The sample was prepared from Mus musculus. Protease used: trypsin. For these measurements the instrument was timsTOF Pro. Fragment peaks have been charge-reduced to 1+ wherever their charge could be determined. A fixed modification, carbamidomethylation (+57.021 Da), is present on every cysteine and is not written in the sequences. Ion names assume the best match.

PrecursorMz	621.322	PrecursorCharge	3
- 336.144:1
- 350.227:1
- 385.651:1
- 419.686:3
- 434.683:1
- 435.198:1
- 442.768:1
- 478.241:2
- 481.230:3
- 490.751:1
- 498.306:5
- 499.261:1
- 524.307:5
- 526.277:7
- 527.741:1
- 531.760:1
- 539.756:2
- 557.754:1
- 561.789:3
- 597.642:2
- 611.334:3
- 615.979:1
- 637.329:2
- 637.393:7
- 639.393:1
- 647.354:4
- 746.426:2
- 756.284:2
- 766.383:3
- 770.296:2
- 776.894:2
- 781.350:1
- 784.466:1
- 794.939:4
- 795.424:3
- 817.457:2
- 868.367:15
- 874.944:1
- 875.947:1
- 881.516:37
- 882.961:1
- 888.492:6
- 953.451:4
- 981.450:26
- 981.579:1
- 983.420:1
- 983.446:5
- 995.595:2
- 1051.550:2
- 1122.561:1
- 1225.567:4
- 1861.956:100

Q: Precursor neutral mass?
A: 1860.944 Da, calculated as (m/z − 1.00728) × 3.

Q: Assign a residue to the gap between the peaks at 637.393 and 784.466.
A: With a residue mass of 147.068, phenylalanine (F) matches the gap of 147.073.

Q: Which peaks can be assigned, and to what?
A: [(524.307, "y3"), (637.393, "y4"), (784.466, "y5"), (881.516, "y6"), (874.944, "y13²⁺"), (868.367, "b7"), (434.683, "b7²⁺"), (981.450, "b8"), (539.756, "b9²⁺"), (1225.567, "b10"), (776.894, "b12²⁺"), (953.451, "a8"), (1861.956, "prec")]

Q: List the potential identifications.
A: LCNDHEVLPFIK(hib)YK [probable]